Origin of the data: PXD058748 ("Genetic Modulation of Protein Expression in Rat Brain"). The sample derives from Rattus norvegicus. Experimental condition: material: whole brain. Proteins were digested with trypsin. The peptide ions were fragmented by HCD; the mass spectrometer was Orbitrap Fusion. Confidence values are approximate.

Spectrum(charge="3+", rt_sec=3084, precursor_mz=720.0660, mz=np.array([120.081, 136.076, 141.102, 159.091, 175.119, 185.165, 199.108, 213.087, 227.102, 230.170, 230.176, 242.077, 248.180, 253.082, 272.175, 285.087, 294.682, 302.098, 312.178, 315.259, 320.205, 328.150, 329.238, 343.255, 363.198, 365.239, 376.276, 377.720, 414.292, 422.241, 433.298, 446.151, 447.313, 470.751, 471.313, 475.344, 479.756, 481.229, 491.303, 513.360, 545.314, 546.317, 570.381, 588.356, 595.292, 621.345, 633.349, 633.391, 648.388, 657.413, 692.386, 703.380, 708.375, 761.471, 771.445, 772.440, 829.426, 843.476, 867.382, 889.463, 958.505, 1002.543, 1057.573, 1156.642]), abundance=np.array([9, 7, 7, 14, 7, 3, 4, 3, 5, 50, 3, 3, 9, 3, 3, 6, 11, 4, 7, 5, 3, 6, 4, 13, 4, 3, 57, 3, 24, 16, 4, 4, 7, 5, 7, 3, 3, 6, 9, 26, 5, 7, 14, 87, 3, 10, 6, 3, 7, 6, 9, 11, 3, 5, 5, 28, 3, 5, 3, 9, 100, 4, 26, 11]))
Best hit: (tmt)-IAVGSDADVVIWDPDK(tmt) - secure
Mods: a TMT 6/10/11-plex tag on the N-terminus and a TMT 6/10/11-plex tag on K16 | Elemental formula: C92[13C]8H158N20[15N]2O30 | Theoretical neutral mass: 2157.1723 Da
Fragment matches:
376.276,y1
491.303,y2
588.356,y3
294.682,y3^2
703.380,y4
889.463,y5
1002.543,y6
343.255,b1
414.292,b2
513.360,b3
570.381,b4
657.413,b5
772.440,b6
843.476,b7
958.505,b8
1057.573,b9
1156.642,b10
315.259,a1
213.087,internal DP
302.098,internal DAD
159.091,Imm-W
230.170,cleaved tag